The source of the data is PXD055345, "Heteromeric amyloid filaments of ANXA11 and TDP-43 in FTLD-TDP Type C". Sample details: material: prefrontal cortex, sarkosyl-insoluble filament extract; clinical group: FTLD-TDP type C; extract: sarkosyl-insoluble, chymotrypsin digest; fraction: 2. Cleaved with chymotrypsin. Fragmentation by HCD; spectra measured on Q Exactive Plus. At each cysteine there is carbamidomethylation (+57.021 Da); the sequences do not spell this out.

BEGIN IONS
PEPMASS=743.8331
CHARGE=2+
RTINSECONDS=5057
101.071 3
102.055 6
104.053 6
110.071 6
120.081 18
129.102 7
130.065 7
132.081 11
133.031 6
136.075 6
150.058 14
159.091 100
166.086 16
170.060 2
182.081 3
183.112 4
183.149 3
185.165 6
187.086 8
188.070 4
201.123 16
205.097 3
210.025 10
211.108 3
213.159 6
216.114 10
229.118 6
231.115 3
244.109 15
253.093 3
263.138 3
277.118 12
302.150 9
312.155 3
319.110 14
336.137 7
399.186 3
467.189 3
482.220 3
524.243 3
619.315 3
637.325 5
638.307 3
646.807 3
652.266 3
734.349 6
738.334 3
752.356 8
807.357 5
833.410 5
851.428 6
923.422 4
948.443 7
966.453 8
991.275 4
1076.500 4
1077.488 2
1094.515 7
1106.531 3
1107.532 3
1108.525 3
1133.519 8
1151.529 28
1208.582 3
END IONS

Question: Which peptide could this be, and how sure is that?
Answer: EVTGLHDVDQGWM
Assignment confidence: 98%

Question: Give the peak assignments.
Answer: Imm-W = 159.091, b11 = 1151.529, a2 = 201.123, GW internal = 244.109, y1 = 150.058, GW-CO internal = 216.114, b9 = 966.453, b11-H2O = 1133.519, b7 = 752.356, y2 = 336.137, b10 = 1094.515, b9-H2O = 948.443, Imm-H = 110.071, a1 = 102.055, b2 = 229.118, Imm-M = 104.053, b8 = 851.428, b7-H2O = 734.349, b8-H2O = 833.410, b6 = 637.325, b10-H2O = 1076.500, Imm-Q = 101.071, b3-H2O = 312.155, b6-H2O = 619.315, HDVD internal = 467.189, HD internal = 253.093, b2-H2O = 211.108, b10-NH3 = 1077.488

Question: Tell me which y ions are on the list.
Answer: y1 and y2.

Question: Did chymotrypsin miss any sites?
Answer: The enzyme failed to cut after L5 and W12, giving a count of 2.